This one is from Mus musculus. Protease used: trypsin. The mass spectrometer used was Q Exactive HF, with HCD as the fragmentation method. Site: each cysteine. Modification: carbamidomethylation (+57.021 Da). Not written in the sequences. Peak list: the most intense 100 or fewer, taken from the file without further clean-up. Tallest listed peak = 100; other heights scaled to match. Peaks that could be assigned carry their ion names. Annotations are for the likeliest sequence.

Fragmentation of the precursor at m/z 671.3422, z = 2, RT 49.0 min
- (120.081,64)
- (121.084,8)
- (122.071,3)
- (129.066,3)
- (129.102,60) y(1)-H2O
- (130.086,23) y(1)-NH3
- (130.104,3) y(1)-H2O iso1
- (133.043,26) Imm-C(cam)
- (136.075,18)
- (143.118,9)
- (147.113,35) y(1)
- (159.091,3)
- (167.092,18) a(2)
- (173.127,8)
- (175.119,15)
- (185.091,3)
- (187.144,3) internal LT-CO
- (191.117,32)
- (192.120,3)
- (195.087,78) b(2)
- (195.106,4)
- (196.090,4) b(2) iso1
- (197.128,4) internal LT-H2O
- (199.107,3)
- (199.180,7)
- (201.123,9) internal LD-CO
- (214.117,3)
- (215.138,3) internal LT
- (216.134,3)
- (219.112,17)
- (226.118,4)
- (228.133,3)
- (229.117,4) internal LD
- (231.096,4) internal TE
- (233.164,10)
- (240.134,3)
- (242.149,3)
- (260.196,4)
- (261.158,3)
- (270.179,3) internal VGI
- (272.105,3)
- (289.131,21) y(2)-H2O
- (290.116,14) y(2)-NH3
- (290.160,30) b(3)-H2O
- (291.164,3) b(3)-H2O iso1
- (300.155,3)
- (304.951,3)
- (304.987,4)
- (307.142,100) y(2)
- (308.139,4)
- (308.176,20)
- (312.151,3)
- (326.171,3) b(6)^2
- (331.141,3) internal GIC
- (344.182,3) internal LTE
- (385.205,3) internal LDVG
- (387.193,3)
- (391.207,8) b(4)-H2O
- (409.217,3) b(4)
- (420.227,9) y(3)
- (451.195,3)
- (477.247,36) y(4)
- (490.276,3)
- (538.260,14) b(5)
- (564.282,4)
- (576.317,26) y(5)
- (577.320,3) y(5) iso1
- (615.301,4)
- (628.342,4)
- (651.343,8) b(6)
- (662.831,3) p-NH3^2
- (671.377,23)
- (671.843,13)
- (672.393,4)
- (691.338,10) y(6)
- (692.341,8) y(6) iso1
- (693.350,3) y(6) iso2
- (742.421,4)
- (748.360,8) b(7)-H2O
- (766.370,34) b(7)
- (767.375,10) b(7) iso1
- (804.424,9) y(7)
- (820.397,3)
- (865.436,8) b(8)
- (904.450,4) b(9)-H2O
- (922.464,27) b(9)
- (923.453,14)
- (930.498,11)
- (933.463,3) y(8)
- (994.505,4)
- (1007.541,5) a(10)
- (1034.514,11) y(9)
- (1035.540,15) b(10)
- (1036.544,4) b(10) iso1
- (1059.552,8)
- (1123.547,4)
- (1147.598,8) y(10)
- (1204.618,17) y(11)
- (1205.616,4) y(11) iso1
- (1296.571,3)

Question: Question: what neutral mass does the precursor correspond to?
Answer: Subtract 1.00728 from the m/z and multiply the result by 2: 1340.670 Da.

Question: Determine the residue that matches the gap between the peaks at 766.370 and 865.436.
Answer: Spacing 99.066 -> valine (V), residue mass 99.068.

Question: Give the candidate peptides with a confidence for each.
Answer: HGLTELDVGICK
Assignment confidence: very strong, 99%

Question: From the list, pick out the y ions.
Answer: y1, y2, y3, y4, y5, y6, y7, y8, y9, y10 and y11.

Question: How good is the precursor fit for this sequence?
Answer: Error -4.5 ppm vs. calculated m/z 671.3452.

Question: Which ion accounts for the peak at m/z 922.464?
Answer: The ion b(9) gives the peak at m/z 922.464; it corresponds to the first 9 residues (HGLTELDVG), charge 1+.